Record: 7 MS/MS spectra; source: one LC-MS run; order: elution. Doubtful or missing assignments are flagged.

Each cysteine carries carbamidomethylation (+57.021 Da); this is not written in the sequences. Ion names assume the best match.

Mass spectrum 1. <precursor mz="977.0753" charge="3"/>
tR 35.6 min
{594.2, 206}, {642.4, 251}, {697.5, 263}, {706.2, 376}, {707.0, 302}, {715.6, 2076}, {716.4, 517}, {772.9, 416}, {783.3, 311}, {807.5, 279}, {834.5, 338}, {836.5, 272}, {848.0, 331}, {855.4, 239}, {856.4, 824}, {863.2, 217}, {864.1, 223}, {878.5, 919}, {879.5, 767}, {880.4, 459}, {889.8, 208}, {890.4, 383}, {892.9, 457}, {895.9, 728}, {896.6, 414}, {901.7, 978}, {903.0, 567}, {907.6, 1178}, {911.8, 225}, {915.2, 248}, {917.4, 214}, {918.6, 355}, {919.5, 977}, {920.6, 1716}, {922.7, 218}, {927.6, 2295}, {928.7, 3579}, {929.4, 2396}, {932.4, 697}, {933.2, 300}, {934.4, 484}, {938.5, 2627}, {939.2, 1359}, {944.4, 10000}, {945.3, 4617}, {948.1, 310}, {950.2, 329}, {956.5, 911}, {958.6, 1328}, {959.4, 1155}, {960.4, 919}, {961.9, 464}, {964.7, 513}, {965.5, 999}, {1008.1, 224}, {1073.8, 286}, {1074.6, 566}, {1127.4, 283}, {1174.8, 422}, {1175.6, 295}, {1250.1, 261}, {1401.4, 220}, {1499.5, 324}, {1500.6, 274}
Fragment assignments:
  944.4 p-H3PO4+++
  715.6 y13++
  901.7 y16++
  772.9 y14++
  1499.5 b13+
  783.3 b7+
  1127.4 b10+
  1500.6 b13+ M+1
Peptide matches: {"KGS[Phospho]LDSDNDDEKDPQHSSNATHHADK picked at isotope +1": 0.50, "KGSLDS[Phospho]DNDDEKDPQHSSNATHHADK picked at isotope +1": 0.10}
Localization is not certain.

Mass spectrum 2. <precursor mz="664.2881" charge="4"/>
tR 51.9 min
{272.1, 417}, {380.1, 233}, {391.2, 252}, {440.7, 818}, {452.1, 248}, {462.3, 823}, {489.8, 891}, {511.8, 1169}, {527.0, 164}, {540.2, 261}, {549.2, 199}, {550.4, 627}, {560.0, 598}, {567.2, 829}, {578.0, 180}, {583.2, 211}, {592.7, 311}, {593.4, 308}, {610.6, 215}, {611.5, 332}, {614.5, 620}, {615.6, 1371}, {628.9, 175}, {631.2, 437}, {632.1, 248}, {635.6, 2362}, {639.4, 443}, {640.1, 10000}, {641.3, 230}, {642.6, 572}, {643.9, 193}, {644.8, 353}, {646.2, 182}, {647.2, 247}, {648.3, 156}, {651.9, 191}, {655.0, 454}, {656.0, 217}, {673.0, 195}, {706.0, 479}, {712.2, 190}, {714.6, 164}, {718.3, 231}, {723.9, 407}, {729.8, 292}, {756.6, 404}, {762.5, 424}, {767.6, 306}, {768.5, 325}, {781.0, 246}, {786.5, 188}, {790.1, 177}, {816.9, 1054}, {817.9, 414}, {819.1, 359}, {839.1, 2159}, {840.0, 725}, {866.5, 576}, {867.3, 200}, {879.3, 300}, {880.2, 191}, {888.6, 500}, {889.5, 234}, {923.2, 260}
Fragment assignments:
  640.1 p-H3PO4++++
  839.1 b15++
  615.6 y15+++ or b17-H3PO4+++
  511.8 b10++
  816.9 y13++
  489.8 y8++
  462.3 b9++
  866.5 y14++
  888.6 b16++
  272.1 y2+
  879.3 y7+
  540.2 y4+
Peptide matches: {"AKTDHGAEIVYKS[Phospho]PVVS[Phospho]GDTS[Phospho]PR": 0.75, "AKTDHGAEIVY[Phospho]KSPVVS[Phospho]GDTS[Phospho]PR": 0.10, "AKTDHGAEIVYKS[Phospho]PVVS[Phospho]GDT[Phospho]SPR": 0.05}
Localization is not certain.
Protein: Microtubule-associated protein tau (Mapt, P10637)

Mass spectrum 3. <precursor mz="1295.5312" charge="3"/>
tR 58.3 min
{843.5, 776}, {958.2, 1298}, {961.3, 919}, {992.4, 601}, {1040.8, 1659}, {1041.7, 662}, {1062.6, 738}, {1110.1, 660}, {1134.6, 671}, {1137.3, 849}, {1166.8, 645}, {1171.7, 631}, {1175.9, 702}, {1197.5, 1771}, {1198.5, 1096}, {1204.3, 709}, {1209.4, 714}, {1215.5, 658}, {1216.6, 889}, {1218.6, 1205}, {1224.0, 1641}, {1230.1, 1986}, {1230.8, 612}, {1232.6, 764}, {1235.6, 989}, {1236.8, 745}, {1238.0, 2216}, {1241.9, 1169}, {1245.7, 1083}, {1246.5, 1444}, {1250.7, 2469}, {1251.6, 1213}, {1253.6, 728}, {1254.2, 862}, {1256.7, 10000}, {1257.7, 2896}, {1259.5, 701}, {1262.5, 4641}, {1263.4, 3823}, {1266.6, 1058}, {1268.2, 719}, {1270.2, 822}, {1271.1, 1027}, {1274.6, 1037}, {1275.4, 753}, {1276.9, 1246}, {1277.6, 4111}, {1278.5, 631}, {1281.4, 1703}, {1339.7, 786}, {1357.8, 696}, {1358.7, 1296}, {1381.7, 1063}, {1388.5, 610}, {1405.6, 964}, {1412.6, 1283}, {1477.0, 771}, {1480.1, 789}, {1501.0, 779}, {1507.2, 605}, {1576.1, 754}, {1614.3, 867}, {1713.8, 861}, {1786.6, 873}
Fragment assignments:
  1256.7 b11+
  1262.5 p-H3PO4+++
  1257.7 b11+ M+1
  958.2 y18++
  1218.6 y33+++
  1405.6 b26++
  961.3 y8+
  1713.8 y16-NH3+
  1339.7 y12-H2O+
  1357.8 y12+
  1134.6 b20++
  1215.5 b23-H3PO4++
  992.4 y19-H3PO4++
Peptide matches: {"ETTQPETCDGHGCETVS[Phospho]PSNSATPVSLGVQS[Phospho]PEHK picked at isotope +1": 0.20, "ETT[Phospho]QPETCDGHGCETVSPSNSATPVSLGVQS[Phospho]PEHK picked at isotope +1": 0.05}
Localization is not certain.

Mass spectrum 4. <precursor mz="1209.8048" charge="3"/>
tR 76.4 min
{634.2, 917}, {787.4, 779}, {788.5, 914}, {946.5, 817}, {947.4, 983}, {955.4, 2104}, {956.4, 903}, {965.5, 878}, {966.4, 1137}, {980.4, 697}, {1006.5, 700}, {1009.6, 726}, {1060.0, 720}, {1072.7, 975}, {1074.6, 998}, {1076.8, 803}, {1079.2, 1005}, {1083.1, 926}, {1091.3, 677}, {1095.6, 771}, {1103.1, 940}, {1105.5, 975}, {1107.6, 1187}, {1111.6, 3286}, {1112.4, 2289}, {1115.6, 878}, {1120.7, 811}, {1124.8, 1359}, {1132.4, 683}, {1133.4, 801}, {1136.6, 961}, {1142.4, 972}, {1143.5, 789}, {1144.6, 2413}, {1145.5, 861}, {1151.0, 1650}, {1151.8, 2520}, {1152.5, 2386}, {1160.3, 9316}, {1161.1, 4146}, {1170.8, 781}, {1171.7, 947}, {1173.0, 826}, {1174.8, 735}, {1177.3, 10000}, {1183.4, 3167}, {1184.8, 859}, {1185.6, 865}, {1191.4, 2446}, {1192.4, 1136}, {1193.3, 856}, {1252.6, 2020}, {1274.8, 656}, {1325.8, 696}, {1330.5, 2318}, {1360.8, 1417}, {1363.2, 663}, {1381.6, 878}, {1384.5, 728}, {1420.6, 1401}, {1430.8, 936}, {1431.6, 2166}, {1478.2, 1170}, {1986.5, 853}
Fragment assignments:
  1111.6 y18-H2O++
  1144.6 b10-H2O+
  634.2 a5+
  1145.5 b10-H2O+ M+1
  1091.3 b9+
Peptide matches: {"EMKCLDANEAEPVFDECEGVDEY[Phospho]NEMPMPV": 0.35}

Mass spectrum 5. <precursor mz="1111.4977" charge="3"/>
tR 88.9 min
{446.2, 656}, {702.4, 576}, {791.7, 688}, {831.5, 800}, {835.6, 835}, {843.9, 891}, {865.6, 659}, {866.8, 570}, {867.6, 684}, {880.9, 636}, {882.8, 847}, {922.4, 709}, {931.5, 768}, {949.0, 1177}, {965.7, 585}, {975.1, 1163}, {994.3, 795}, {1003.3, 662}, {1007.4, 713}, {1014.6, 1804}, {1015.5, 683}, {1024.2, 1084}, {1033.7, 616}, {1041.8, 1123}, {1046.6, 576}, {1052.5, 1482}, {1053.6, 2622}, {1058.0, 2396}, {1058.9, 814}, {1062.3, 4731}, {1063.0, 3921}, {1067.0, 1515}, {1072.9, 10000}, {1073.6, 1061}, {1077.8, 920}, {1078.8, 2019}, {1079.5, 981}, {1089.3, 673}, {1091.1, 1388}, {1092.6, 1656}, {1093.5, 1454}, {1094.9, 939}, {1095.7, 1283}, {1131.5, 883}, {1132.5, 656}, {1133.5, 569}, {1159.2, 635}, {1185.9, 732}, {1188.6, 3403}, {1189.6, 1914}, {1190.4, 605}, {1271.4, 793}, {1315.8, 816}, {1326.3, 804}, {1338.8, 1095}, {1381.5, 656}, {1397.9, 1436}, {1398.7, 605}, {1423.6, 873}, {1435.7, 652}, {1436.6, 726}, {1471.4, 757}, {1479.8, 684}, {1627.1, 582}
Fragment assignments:
  1072.9 b18++
  1188.6 y10+
  1078.8 p-H3PO4+++
  1189.6 y10+ M+1
  1052.5 y17++
  1397.9 y24++
  1073.6 y9-H2O+
  1131.5 b10+
  1423.6 b25-H3PO4++
  882.8 b16-H3PO4++
  1315.8 b22++
  831.5 y7+
  931.5 b16++
  1436.6 b24++
  1479.8 b26-H3PO4++
  1132.5 b10+ M+1
  1033.7 b10-H3PO4+
  702.4 y6+
Peptide matches: {"KLES[Phospho]PPPSTNPFLEDETT[Phospho]PEMEELALEK picked at isotope +1": 0.55, "KLES[Phospho]PPPSTNPFLEDET[Phospho]TPEMEELALEK picked at isotope +1": 0.20, "KLESPPPS[Phospho]TNPFLEDETT[Phospho]PEMEELALEK picked at isotope +1": 0.10}
Localization is not certain.
Protein: Vacuolar protein sorting-associated protein 53 homolog (Vps53, Q8CCB4)

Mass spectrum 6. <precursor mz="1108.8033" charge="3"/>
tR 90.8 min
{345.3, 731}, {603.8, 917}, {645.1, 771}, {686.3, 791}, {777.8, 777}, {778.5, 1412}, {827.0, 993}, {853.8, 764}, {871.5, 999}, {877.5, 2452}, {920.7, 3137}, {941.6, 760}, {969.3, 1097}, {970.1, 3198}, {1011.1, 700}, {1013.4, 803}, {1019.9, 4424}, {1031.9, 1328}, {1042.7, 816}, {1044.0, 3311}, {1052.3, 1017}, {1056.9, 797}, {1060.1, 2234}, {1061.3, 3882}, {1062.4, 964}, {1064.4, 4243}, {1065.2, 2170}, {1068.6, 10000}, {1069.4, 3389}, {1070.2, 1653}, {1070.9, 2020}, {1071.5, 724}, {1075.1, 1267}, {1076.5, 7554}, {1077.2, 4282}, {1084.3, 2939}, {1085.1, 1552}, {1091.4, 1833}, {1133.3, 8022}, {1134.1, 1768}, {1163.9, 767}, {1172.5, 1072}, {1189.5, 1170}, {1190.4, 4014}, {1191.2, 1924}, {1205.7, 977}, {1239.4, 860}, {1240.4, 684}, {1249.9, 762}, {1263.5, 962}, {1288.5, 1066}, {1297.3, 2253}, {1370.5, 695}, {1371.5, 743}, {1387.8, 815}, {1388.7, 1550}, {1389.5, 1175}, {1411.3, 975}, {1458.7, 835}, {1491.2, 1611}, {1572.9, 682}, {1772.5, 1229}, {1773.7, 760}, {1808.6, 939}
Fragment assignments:
  1068.6 y19++
  1133.3 y20++
  1076.5 p-H3PO4+++
  1019.9 y18++
  970.1 b19++
  1084.3 y20-H3PO4++
  877.5 y15++ or b18-H2O++
  1091.4 y10-NH3+
  1189.5 b12+
  969.3 y17++
  1172.5 b12-NH3+
  1288.5 y12-H3PO4+
  827.0 y14++
  1205.7 y11+
  1239.4 y23++
  1458.7 y27-H2O++
  1387.8 b14+
  686.3 y6+
  645.1 y12-H3PO4++
  941.6 y9+
  1371.5 b14-NH3+ M+1
  345.3 y3+
  1011.1 y18-H2O++
  1370.5 b14-NH3+
Peptide matches: {"DTSSNDINGGVEPTPSTVS[Phospho]T[Phospho]PS[Phospho]PSADLLGLR": 0.50, "DTSSNDINGGVEPTPS[Phospho]TVST[Phospho]PS[Phospho]PSADLLGLR": 0.10, "DTSSNDINGGVEPTPST[Phospho]VST[Phospho]PS[Phospho]PSADLLGLR": 0.10}
Localization is not certain.

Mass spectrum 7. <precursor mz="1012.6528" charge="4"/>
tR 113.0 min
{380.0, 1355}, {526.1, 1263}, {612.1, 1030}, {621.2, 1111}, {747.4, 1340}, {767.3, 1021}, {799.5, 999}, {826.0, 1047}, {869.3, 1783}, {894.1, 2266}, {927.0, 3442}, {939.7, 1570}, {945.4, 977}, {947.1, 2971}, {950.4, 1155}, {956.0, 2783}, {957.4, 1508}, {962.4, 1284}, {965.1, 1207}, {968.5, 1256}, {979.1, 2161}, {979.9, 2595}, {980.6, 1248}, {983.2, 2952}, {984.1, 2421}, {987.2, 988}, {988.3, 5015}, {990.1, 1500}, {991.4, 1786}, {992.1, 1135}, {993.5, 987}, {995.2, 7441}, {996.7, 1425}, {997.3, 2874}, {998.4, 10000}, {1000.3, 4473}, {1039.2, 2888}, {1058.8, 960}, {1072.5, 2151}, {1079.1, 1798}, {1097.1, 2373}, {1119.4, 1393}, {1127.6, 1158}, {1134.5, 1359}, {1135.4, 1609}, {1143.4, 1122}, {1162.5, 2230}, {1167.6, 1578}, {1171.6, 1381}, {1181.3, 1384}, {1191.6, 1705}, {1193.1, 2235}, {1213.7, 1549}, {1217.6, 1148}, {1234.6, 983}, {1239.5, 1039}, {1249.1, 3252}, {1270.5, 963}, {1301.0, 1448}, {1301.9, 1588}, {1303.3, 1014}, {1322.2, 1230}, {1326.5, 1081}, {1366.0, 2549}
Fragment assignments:
  927.0 b16++
  1249.1 y20++
  1193.1 y8+ or b21++
  979.1 b8+
  1079.1 y7+
  965.1 y6+
  1303.3 y9-H2O+
Peptide matches: {"CEGDIN[Deamidated]ECLSNPCSSEGSLDCVQLKNNY[Phospho]NCICR picked at isotope +1": 0.15, "CEGDINECLSNPCSSEGSLDCVQLKNNY[Phospho]NCICR picked at isotope +2": 0.10, "CEGDINECLSN[Deamidated]PCSSEGSLDCVQLKNNY[Phospho]NCICR picked at isotope +1": 0.10}
A deamidated peptide is hard to tell from a heavier isotope of the unmodified one.

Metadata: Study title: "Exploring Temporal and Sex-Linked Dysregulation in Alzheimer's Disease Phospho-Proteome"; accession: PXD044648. The sample under study is from Mus musculus. Global hippocampal phosphoproteome profiling of the 5XFAD familial Alzheimer's disease mouse model versus wild-type mice across three ages (three, six and nine months) with equal numbers of males and females. These runs belong to the nine-month time point. Sample conditions: material: hippocampus; time: 9 months of age; extract: TiO2-enriched phosphopeptides. enzyme=trypsin. Instrument: LTQ Orbitrap Elite, CID. MS2 resolution: low (0.5 m/z tolerance).